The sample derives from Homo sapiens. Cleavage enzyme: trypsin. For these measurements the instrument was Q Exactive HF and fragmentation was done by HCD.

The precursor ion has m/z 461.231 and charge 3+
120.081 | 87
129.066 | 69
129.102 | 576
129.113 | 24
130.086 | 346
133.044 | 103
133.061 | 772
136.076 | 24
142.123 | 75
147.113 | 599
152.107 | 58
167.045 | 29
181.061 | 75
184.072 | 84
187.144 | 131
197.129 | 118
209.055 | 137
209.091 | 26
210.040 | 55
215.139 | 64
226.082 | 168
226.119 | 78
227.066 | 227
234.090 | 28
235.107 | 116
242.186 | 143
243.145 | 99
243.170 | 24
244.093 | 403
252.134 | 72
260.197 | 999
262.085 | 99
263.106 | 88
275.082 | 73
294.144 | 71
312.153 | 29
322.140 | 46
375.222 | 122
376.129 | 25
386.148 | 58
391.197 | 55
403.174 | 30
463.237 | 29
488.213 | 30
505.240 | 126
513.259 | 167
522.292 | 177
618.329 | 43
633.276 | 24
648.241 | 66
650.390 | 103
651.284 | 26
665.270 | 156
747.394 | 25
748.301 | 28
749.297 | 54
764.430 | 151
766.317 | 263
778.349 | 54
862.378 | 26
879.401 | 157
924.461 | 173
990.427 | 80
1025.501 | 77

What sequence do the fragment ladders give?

The neutral mass of the precursor (m/z 461.231, 3+) is 1380.671 Da.

From a start of water plus a proton (19.018), the y ions read from the C-terminal end:
y1 147.113: +128.095 = K
y2 260.197: +113.084 = L/I
y3 375.222: +115.025 = D
y4 522.292: +147.070 = F
y5 650.390: +128.098 = K
y6 764.430: +114.040 = N
y7 924.461: +160.031 = C(+57.02)
y8 1025.501: +101.040 = T
Remainder from the last y ion to MH+: 356.18 = an open gap

These steps get as far as [356.18 Da]TC[+57.0215]NKFDLK, leaving the gaps open. L is written for L/I.

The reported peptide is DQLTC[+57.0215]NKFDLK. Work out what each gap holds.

DQL weighs 356.170, for the gap of 356.18.
Total: 1380.671 Da calculated, 1380.671 Da from the precursor.

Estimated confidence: high
Ions assigned: 147.11 [y1]; 260.20 [y2]; 375.22 [y3]; 522.29 [y4]; 650.39 [y5]; 764.43 [y6]; 924.46 [y7]; 1025.50 [y8]; 513.26 [y8^2]; 244.09 [b2]; 129.10 [y1-H2O]; 130.09 [y1-NH3]; 242.19 [y2-H2O]; 243.17 [y2-NH3]; 226.08 [b2-H2O]; 227.07 [b2-NH3]; 990.43 [b8-NH3]; 187.14 [internal LT-CO]; 197.13 [internal LT-H2O]; 215.14 [internal LT]; 234.09 [internal TC[+57.0215]-CO]; 243.15 [internal NK]; 262.09 [internal TC[+57.0215]]; 275.08 [internal C[+57.0215]N]; 376.13 [internal TC[+57.0215]N]; 391.20 [internal KFD]; 403.17 [internal C[+57.0215]NK]; 505.24 [internal NKFD]; 120.08 [immonium F]; 133.04 [immonium C(cam)]